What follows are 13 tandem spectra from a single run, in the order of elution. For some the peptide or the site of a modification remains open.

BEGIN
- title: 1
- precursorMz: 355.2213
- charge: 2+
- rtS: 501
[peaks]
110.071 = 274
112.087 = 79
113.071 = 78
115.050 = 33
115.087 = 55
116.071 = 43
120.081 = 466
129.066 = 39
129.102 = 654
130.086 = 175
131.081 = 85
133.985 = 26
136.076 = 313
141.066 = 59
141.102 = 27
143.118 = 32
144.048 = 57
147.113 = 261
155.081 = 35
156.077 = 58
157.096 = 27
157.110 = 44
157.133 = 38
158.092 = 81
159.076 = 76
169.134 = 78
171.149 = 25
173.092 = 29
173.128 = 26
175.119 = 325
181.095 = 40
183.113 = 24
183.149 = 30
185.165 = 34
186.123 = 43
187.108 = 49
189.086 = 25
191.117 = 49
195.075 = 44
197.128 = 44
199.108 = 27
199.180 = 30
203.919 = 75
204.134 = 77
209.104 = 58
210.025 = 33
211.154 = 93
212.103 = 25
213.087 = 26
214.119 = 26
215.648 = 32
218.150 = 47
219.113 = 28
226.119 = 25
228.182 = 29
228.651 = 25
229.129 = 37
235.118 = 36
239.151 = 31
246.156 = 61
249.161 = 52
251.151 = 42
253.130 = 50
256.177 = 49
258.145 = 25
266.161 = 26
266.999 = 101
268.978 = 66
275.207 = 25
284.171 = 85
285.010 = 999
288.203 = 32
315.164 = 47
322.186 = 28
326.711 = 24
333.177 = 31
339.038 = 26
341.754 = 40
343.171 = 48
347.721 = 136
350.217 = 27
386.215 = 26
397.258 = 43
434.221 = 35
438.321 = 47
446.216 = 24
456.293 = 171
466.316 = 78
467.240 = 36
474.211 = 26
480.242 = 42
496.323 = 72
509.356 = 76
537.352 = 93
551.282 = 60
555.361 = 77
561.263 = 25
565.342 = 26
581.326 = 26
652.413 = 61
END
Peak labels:
- 110.07: imm. H
- 115.05: b2
- 129.10: y1-H2O
- 130.09: y1-NH3
- 147.11: y1
- 186.12: a3
- 214.12: b3
- 266.16: y2-H2O
- 284.17: y2
- 326.71: y6^2
- 397.26: y3
- 496.32: y4
- 652.41: y6
Possible peptides:
1) GGVVLHK [80%]
2) something else [20%]

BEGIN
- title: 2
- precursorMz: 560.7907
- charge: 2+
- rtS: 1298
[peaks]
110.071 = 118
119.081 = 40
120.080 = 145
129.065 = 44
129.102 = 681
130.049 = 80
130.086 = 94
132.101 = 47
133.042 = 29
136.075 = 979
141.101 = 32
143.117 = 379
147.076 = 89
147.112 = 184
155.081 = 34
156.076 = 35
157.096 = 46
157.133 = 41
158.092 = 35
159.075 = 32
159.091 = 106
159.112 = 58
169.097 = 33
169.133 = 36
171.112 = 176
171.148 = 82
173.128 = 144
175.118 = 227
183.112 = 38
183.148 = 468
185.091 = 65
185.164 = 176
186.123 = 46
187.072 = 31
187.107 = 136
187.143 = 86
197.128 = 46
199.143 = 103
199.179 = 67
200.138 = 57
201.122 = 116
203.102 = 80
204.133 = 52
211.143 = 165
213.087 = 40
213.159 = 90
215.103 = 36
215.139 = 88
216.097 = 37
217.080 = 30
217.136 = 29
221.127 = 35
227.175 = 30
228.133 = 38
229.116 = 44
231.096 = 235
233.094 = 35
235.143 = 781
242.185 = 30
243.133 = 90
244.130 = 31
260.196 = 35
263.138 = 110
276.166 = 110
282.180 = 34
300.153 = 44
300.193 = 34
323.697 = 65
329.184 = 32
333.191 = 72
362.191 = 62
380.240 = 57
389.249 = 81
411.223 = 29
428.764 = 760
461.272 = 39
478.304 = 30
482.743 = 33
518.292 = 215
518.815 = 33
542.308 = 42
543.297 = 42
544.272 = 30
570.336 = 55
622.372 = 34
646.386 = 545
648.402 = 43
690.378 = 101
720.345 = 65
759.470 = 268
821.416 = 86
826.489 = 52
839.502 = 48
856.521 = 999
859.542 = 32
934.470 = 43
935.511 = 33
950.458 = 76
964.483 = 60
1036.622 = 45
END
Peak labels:
- 129.10: y1-H2O
- 130.09: y1-NH3
- 143.12: a2
- 147.11: y1
- 171.11: b2
- 242.19: y2-H2O
- 260.20: y2
- 300.15: b3
- 461.27: y4
- 690.38: y6
- 821.42: y7
- 950.46: y8
Possible peptides:
1) GLEMTQNSIK [70%]
2) something else [30%]

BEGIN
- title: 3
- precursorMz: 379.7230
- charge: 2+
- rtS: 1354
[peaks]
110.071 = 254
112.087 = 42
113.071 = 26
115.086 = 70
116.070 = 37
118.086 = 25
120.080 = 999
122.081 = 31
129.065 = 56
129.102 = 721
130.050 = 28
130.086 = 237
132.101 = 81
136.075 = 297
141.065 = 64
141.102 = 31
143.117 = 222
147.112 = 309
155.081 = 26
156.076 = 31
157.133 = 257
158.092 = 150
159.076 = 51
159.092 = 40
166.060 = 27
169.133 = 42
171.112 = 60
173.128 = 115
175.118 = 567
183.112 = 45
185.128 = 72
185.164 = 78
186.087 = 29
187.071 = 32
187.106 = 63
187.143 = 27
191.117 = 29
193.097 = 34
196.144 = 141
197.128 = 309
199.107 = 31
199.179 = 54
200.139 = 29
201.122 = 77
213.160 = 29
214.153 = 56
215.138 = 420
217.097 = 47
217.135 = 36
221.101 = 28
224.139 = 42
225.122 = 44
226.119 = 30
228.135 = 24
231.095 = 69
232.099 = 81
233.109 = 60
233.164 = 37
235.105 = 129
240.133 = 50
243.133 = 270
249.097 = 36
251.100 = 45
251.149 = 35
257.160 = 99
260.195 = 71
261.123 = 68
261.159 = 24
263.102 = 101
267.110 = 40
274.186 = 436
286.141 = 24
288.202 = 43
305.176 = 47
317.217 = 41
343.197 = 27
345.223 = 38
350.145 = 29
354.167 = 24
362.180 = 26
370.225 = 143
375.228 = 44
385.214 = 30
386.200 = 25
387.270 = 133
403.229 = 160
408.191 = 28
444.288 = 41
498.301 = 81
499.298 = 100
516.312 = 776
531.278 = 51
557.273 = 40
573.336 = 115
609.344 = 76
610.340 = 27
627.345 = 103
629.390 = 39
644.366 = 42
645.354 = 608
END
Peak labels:
- 129.10: y1-H2O
- 130.09: y1-NH3
- 147.11: y1
- 186.09: internal AGG
- 187.11: y2-NH3
- 215.14: a2
- 225.12: b2-H2O
- 243.13: b2
- 386.20: y5-NH3
- 403.23: y5
- 516.31: y6
- 629.39: y7
Possible peptides:
1) Q[+0.9840]LLAAGGK [90%]
2) LEQAGIK [5%]
The fragments do not clearly separate these candidates.

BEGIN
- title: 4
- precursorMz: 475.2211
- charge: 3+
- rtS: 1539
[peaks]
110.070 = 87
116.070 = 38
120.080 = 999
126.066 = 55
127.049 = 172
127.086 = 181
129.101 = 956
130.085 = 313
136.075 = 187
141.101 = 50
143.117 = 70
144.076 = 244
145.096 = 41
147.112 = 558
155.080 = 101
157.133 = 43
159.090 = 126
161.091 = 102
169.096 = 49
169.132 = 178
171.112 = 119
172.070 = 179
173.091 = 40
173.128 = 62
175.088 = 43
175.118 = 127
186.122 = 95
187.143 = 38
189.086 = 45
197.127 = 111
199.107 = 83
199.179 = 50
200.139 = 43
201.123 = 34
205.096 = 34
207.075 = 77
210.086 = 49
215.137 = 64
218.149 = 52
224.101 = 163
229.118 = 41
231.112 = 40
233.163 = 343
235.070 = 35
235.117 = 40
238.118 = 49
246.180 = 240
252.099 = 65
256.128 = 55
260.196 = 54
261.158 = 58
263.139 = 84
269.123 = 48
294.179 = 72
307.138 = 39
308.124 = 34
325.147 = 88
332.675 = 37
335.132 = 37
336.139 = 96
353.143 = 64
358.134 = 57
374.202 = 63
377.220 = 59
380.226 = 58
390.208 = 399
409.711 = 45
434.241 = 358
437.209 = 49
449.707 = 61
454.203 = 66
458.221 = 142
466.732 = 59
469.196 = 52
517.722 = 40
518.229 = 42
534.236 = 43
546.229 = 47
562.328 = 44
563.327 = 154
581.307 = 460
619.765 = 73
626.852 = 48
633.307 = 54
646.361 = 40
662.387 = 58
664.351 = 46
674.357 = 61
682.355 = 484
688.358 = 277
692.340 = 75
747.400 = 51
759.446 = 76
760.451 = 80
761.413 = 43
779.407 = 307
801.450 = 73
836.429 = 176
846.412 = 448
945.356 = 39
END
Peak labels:
- 110.07: imm. H
- 120.08: imm. F
- 129.10: y1-H2O
- 130.09: y1-NH3
- 147.11: y1
- 169.10: b2-NH3
- 186.12: b2
- 294.18: y2
- 390.21: b4
- 469.20: y7^2
- 517.72: y8^2
- 546.23: y9^2
- 619.77: y10^2
Possible peptides:
1) GKFGPHQ[+0.9840]DMMFK [90%]

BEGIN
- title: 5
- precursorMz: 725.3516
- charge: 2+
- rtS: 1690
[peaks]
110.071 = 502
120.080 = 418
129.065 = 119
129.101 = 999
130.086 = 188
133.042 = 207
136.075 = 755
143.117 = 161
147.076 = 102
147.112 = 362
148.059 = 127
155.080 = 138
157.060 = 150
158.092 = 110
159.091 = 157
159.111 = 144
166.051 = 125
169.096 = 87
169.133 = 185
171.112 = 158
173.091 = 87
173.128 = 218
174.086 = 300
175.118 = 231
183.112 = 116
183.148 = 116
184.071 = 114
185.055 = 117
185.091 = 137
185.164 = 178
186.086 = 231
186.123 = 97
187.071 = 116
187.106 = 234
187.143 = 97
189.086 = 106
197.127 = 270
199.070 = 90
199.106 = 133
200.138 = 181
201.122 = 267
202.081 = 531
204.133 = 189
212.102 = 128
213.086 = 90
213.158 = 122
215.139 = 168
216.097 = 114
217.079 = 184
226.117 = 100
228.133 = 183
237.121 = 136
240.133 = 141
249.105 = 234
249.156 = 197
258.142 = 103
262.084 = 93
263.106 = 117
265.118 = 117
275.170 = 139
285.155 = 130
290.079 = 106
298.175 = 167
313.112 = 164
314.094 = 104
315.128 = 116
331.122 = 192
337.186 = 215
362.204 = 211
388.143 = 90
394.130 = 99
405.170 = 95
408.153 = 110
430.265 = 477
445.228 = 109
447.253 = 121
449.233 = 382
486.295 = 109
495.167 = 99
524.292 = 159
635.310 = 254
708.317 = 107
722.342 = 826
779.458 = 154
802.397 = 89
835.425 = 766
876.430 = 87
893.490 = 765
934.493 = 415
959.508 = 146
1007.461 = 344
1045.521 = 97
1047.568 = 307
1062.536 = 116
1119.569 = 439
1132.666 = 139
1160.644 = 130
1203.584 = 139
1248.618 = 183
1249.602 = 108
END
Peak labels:
- 129.10: y1-H2O
- 130.09: y1-NH3
- 147.11: y1
- 159.09: imm. W
- 174.09: a2
- 184.07: b2-H2O
- 185.06: b2-NH3
- 186.12: y2-H2O
- 187.11: y2-NH3
- 202.08: b2
- 204.13: y2
- 216.10: internal SAG
- 258.14: y3-NH3
- 275.17: y3
- 285.16: internal GQV
- 313.11: b3-H2O
- 314.09: b3-NH3
- 315.13: internal EGQ
- 331.12: b3
- 362.20: y4
- 388.14: b4
- 449.23: y5
- 635.31: y6
- 722.34: y7
- 835.43: y8
- 934.49: y9
- 1045.52: y10-NH3
- 1119.57: y11
- 1248.62: y12
Possible peptides:
1) NSEGQVISWSSAGK [99%]

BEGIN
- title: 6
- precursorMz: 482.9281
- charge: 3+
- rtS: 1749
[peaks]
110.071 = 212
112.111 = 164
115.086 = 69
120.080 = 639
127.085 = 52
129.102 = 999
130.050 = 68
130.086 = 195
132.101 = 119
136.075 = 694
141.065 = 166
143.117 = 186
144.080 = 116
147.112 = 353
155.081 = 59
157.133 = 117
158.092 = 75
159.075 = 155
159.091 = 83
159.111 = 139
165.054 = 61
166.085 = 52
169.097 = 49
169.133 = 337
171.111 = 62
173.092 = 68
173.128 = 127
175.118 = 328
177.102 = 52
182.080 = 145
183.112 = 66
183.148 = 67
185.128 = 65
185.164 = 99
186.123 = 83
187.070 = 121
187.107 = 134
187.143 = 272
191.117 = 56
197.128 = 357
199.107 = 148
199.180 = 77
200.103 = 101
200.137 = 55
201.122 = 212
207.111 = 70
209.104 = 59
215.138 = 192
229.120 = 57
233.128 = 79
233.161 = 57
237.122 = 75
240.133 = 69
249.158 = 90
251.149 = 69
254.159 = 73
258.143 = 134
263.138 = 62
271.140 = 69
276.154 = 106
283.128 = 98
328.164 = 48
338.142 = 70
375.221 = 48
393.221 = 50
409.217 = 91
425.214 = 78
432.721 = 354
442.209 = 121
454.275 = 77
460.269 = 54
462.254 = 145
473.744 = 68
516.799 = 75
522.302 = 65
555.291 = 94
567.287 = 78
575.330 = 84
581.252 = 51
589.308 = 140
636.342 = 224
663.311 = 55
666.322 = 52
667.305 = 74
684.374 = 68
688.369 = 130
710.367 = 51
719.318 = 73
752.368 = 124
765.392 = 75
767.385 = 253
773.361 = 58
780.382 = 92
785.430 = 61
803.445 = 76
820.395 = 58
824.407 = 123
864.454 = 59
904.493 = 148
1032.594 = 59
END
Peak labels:
- 129.10: y1-H2O
- 130.09: y1-NH3
- 147.11: y1
- 159.08: a2
- 187.07: b2
- 258.14: y2-H2O
- 263.14: b5-H2O^2
- 276.15: y2
- 375.22: y3
- 393.22: y7-H2O^2
- 462.25: y4
- 516.80: y9^2
- 575.33: y5
- 688.37: y12^2
- 773.36: b7
- 785.43: y7-H2O
- 803.45: y7
- 904.49: y8
- 1032.59: y9
Possible peptides:
1) ADDIKTEVLSVEK [99%]

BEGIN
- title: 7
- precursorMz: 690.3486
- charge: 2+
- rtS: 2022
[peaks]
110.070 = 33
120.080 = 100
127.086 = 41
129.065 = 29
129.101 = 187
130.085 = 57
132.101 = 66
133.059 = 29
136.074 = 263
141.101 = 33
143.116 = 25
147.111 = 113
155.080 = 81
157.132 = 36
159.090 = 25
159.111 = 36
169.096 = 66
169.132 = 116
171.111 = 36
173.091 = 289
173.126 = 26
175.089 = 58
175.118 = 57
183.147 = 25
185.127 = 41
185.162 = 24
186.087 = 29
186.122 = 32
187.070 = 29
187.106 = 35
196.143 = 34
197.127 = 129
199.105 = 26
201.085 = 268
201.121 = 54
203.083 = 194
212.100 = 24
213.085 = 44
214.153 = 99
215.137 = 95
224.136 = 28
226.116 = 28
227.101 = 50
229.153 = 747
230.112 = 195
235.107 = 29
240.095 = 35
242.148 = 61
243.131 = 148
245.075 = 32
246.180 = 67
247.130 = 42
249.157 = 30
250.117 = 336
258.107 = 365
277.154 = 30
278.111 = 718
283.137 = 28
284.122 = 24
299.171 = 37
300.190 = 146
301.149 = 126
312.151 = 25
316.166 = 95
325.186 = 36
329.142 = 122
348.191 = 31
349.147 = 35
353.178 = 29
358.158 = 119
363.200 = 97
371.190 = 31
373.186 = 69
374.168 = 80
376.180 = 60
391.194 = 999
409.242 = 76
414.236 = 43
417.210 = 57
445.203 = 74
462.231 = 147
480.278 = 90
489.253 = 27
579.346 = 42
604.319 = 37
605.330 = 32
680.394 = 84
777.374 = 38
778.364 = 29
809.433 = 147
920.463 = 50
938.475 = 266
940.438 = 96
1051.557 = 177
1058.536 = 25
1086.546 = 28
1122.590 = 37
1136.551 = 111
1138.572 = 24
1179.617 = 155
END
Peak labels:
- 129.10: y1-H2O
- 130.09: y1-NH3
- 136.07: imm. Y
- 147.11: y1
- 173.09: a2
- 201.09: b2
- 229.15: y2-NH3
- 230.11: a3
- 240.10: b3-H2O
- 242.15: internal GAL
- 246.18: y2
- 258.11: b3
- 301.15: a4
- 329.14: b4
- 371.19: internal EGAL
- 409.24: y3
- 480.28: y4
- 579.35: y5
- 680.39: y6
- 809.43: y7
- 920.46: y8-H2O
- 938.48: y8
- 1051.56: y9
- 1122.59: y10
- 1179.62: y11
Possible peptides:
1) AEGALEETVAYVK [90%]

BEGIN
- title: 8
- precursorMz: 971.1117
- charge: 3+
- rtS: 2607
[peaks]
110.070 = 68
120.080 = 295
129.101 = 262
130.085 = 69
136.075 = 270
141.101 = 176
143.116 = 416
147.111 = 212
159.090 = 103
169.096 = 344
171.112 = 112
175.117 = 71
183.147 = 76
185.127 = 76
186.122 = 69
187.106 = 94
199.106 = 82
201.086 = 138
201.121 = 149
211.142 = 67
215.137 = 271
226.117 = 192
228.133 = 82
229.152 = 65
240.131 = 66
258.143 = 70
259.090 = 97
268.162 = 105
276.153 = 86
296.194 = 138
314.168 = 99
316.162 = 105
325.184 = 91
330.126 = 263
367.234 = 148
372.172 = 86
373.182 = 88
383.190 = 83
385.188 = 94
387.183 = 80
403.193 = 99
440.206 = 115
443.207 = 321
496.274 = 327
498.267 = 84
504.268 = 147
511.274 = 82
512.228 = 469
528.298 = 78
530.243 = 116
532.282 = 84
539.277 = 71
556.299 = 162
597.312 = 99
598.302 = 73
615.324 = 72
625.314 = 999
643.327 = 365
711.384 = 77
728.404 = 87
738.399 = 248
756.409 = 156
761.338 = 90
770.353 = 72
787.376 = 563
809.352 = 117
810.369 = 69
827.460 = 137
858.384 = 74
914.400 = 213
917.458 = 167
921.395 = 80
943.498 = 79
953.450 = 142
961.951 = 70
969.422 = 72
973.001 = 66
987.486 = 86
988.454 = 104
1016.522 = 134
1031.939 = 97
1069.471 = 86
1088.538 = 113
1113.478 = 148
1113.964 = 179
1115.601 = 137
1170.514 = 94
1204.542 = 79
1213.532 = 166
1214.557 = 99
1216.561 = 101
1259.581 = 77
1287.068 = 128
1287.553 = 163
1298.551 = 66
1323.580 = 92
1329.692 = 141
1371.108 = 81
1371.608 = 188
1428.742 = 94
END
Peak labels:
- 110.07: imm. H
- 120.08: imm. F
- 129.10: y1-H2O
- 130.09: y1-NH3
- 136.08: imm. Y
- 143.12: a2
- 147.11: y1
- 171.11: b2
- 258.14: y2-H2O
- 268.16: b3
- 276.15: y2
- 316.16: internal PAF
- 383.19: internal PADV
- 385.19: y7-H2O^2
- 387.18: y3-H2O
- 403.19: internal PAFS
- 504.27: y4
- 512.23: internal PADVE
- 770.35: y7-NH3
- 787.38: y7
- 914.40: y25^3
- 987.49: y9
- 1031.94: y19^2
- 1088.54: y10
- 1113.48: y20^2
- 1204.54: b23^2
- 1213.53: y22^2
- 1287.07: y23^2
- 1323.58: y12-NH3
- 1371.11: y25^2
- 1371.61: y25^2 M+1
Possible peptides:
1) GIPAFSIYGHDVQDADDTSIPADVEEK + a sodium ion in place of a proton (+21.982 Da) (site open) [40%]
2) something else [60%]

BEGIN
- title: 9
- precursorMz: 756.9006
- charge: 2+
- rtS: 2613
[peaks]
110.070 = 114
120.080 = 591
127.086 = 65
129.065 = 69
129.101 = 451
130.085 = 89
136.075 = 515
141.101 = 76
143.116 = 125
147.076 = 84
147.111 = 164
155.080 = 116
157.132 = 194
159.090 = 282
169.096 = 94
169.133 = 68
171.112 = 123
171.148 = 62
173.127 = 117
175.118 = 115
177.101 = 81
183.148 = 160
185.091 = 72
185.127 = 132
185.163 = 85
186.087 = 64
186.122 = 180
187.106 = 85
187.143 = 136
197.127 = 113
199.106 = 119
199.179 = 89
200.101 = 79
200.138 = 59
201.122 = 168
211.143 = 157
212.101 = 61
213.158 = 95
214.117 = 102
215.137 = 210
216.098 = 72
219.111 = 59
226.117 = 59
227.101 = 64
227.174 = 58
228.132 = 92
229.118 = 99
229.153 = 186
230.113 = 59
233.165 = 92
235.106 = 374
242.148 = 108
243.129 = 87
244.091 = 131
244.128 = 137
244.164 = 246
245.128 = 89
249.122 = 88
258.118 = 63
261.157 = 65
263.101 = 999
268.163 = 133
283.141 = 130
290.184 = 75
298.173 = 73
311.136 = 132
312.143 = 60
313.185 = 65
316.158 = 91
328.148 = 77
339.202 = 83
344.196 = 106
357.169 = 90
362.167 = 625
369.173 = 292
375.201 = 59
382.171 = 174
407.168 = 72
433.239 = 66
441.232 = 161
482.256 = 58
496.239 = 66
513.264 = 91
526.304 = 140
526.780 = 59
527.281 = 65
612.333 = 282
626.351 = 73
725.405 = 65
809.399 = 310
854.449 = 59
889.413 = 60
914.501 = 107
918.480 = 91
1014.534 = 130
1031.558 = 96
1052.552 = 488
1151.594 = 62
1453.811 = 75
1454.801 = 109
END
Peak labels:
- 120.08: imm. F
- 129.10: y1-H2O
- 130.09: y1-NH3
- 147.11: y1
- 235.11: a2
- 244.16: y2
- 263.10: b2
- 268.16: internal LPG
- 298.17: internal VPT
- 328.15: internal PTE
- 362.17: b3
- 369.17: internal PGVD
- 441.23: y4-NH3
- 526.78: y10^2
- 527.28: y10^2 M+1
- 612.33: y6
- 725.41: y7
- 854.45: y8
- 1052.55: y10
Possible peptides:
1) DFVVPTELPGVDPK [99%]

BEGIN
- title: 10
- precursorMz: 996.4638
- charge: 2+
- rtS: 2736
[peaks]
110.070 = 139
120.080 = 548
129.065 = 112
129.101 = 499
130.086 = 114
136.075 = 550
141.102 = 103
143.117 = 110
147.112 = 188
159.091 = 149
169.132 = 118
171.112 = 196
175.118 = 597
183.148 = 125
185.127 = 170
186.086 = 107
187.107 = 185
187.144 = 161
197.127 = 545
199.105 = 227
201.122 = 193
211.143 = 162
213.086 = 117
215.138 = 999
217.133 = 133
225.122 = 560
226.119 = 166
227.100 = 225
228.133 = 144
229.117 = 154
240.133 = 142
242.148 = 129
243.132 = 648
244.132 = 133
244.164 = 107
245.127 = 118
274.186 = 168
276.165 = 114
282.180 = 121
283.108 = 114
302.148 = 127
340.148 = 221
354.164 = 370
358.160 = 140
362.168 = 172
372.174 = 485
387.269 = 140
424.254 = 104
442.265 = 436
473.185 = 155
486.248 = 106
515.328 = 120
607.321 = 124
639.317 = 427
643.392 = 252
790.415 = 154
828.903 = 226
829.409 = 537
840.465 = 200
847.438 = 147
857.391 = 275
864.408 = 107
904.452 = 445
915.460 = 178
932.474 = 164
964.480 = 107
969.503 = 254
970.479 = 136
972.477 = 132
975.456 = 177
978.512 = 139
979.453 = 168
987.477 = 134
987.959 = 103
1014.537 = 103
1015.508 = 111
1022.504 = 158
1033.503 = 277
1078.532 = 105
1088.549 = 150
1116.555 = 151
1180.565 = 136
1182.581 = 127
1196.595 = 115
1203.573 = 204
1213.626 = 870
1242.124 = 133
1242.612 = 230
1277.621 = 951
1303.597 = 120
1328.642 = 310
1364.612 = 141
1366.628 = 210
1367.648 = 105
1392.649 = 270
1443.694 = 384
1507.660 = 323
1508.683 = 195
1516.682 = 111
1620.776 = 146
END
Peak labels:
- 136.08: imm. Y
- 175.12: y1
- 276.17: y2
- 283.11: a2
- 975.46: y9
- 1088.55: y10
- 1203.57: y11
- 1366.63: y12
Possible peptides:
1) M[+15.9949]YGGSLYDLAAEEGLETR as its M+1 isotope [70%]
2) something else [30%]

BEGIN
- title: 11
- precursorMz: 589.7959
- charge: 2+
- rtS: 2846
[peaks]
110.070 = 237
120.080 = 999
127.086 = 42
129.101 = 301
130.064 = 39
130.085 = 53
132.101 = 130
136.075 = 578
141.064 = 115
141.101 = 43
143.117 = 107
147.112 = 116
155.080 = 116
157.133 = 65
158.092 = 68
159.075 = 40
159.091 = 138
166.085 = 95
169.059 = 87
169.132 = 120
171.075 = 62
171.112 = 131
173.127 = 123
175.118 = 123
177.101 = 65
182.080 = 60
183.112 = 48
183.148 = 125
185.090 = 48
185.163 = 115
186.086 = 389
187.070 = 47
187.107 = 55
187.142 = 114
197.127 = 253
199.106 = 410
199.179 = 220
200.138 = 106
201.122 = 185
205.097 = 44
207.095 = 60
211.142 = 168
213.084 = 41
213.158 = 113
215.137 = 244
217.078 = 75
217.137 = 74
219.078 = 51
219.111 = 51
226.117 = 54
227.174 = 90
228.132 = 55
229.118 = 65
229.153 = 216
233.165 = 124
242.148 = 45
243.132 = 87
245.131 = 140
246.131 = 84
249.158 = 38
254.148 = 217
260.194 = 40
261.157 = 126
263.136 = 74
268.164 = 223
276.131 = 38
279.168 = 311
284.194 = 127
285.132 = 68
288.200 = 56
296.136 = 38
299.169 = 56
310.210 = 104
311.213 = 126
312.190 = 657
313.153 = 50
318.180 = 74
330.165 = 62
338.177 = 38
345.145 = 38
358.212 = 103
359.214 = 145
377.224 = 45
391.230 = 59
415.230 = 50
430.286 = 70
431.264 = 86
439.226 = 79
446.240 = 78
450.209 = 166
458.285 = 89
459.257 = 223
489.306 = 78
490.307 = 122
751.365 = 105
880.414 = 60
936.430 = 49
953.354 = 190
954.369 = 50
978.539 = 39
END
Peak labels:
- 110.07: imm. H
- 120.08: imm. F
- 158.09: a2
- 166.09: y1
- 169.06: b2-NH3
- 186.09: b2
- 299.17: b3
- 313.15: y2
- 450.21: y3
- 751.37: y6
- 880.41: y7
Possible peptides:
1) ANLETSIHFF [75%]
2) something else [25%]

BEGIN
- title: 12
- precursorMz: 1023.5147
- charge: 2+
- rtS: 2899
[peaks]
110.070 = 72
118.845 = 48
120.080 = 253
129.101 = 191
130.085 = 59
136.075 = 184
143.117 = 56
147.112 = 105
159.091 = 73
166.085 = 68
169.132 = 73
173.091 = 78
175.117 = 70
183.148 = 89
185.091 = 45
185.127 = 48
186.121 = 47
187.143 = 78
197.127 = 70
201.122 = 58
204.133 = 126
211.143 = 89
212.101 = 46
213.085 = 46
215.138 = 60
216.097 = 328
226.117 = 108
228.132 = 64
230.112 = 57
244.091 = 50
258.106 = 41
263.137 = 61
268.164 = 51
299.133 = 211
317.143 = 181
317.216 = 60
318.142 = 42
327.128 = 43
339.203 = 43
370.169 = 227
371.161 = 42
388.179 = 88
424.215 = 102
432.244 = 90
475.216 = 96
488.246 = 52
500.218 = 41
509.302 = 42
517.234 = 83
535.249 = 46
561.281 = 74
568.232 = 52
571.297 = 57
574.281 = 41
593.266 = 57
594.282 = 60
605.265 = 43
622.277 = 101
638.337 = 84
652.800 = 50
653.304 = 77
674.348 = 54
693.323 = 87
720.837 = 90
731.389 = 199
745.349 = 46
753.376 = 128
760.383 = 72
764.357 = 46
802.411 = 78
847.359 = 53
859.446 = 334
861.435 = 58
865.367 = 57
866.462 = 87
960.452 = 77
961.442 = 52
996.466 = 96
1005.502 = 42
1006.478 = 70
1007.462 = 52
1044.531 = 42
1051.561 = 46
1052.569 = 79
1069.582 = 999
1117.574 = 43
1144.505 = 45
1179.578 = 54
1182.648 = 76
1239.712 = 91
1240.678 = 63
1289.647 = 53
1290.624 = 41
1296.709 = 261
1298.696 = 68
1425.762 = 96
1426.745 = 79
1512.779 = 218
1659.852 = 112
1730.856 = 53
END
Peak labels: -
Possible peptides: no confident match

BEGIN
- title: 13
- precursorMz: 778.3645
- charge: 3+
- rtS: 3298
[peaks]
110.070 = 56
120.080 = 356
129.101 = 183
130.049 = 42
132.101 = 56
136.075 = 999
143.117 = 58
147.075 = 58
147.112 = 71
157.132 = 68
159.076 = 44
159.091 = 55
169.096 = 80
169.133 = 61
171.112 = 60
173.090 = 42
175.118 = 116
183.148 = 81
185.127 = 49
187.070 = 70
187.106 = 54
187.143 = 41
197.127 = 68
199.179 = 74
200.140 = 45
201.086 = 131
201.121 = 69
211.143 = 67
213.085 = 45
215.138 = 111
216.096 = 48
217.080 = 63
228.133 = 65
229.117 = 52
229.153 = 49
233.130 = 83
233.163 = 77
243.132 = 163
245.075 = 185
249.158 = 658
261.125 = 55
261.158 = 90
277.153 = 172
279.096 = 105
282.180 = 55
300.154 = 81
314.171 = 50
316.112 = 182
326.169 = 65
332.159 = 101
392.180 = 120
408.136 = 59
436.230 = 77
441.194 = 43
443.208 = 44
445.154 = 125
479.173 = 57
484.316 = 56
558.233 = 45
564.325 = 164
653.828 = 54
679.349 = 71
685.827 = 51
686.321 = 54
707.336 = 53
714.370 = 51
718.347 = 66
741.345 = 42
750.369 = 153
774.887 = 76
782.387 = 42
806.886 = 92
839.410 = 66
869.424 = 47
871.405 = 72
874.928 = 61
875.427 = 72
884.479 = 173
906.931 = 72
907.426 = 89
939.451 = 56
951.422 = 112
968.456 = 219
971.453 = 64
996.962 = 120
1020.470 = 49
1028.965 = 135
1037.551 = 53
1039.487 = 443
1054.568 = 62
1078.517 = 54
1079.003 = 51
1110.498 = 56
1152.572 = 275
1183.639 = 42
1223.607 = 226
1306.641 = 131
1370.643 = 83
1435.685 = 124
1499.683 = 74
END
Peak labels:
- 120.08: imm. F
- 136.08: imm. Y
- 157.13: internal AL-CO
- 159.08: internal AD-CO
- 159.09: imm. W
- 173.09: internal EA-CO
- 175.12: y1
- 185.13: internal AL
- 187.07: internal AD
- 201.09: internal EA
- 215.14: internal EL-CO
- 217.08: internal DE-CO
- 243.13: internal EL
- 245.08: internal DE
- 249.16: a2
- 277.15: b2
- 279.10: internal YD
- 314.17: internal AEL
- 316.11: internal DEA
- 392.18: b3
- 408.14: internal YDE
- 436.23: y3
- 443.21: internal EAEL
- 445.15: internal DEAE
- 479.17: internal YDEA
- 564.33: y4
- 653.83: y11-CH4SO^2
- 679.35: y5
- 685.83: y11^2
- 741.35: y12-H2O^2
- 774.89: y13-CH4SO^2
- 806.89: y13^2
- 839.41: y14-CH4SO^2
- 871.41: y14^2
- 874.93: y15-CH4SO^2
- 875.43: y15-CH4SO^2 M+1
- 906.93: y15^2
- 907.43: y15^2 M+1
- 939.45: y16-CH4SO^2
- 951.42: y7-NH3
- 968.46: y7
- 971.45: y16^2
- 996.96: y17-CH4SO^2
- 1028.97: y17^2
- 1039.49: y8
- 1110.50: y18^2
- 1152.57: y9
- 1223.61: y10
- 1306.64: y11-CH4SO
- 1370.64: y11
- 1435.69: y12-CH4SO
- 1499.68: y12
Possible peptides:
1) IYDEAELEM[+15.9949]ALAW[+31.9898]ADKNFR [80%]
2) something else [20%]

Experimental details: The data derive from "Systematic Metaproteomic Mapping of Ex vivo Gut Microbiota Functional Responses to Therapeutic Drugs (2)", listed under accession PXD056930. Recorded for this sample: organism: human gut metagenome; material: feces (ex vivo cultured gut microbiota). Digested with trypsin. Instrument: Orbitrap Exploris 480, HCD.